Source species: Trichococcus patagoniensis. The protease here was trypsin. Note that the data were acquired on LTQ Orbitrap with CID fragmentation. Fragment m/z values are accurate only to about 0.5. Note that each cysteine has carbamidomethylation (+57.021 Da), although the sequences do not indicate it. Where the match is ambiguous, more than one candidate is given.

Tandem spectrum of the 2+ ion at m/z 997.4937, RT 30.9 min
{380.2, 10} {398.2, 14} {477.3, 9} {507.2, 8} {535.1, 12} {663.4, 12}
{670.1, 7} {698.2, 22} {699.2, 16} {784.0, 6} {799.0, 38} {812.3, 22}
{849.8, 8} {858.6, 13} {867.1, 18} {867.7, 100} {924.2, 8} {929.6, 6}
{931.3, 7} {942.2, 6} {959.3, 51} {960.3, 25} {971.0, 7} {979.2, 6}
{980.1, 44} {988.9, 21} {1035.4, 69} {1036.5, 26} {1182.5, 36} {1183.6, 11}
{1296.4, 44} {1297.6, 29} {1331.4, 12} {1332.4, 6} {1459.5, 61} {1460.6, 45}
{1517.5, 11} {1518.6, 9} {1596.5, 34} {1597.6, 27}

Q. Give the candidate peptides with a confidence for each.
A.
1) FIHHYNFPQFSVGSTGR - 0.99

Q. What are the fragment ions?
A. 867.7 is y15 2+; 1035.4 is y10; 1459.5 is y13; 959.3 is b7; 1460.6 is y13 13C; 1296.4 is y12; 799.0 is y14 2+; 1182.5 is y11; 1596.5 is y14; 1297.6 is y12 13C; 1597.6 is y14 13C; 1036.5 is y10 13C; 960.3 is b7 13C; 812.3 is b6; 698.2 is b5; 398.2 is b3; 535.1 is b4; 663.4 is y7; 1331.4 is b10; 1517.5 is b12; 1183.6 is y11 13C; 380.2 is b3-H2O; 477.3 is y5; 1518.6 is b12 13C; 507.2 is a4; 924.2 is y16 2+; 670.1 is a5; 931.3 is a7; 1332.4 is b10 13C; 942.2 is b7-NH3; 784.0 is a6

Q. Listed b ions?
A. b3, b4, b5, b6, b7, b10 and b12.

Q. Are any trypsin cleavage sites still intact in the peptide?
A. None present.